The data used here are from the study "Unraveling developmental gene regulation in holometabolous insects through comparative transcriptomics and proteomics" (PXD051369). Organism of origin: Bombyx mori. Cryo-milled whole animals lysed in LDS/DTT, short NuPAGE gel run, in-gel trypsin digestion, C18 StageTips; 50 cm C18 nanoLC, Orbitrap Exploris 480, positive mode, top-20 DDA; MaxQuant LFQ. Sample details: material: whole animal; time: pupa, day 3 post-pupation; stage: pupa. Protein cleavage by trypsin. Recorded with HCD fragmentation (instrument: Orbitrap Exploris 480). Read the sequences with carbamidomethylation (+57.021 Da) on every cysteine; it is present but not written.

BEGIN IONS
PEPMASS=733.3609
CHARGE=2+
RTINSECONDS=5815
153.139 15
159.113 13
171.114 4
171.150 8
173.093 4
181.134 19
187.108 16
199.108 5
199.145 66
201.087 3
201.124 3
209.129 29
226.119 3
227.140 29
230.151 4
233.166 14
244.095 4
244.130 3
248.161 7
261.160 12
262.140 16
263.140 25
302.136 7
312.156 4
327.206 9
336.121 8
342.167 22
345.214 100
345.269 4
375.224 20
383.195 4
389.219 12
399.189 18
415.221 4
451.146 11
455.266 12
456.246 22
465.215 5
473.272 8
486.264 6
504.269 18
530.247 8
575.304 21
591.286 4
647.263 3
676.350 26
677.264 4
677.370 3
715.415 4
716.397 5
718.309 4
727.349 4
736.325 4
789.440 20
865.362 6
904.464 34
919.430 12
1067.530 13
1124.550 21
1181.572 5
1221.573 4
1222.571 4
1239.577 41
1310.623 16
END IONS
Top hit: (+42.01)-LADGYDLTAELDK 80%
Observed mass: 1464.707 Da
Interpreted peaks: {"199.145": "a2", "1239.577": "y11", "904.464": "y8", "227.140": "b2", "209.129": "b2-H2O", "676.350": "y6", "342.167": "b3", "1124.550": "y10", "575.304": "y5", "375.224": "y3", "789.440": "y7", "504.269": "y4", "399.189": "b4", "262.140": "y2", "1310.623": "y12", "1067.530": "y9", "451.146": "int(DGYD)", "336.121": "int(DGY)", "302.136": "int(TAE)", "244.095": "int(ADG)", "415.221": "int(LTAE)", "1222.571": "y11-H2O 13C", "1221.573": "y11-H2O", "173.093": "int(TA)", "201.087": "int(AE)", "244.130": "y2-H2O"}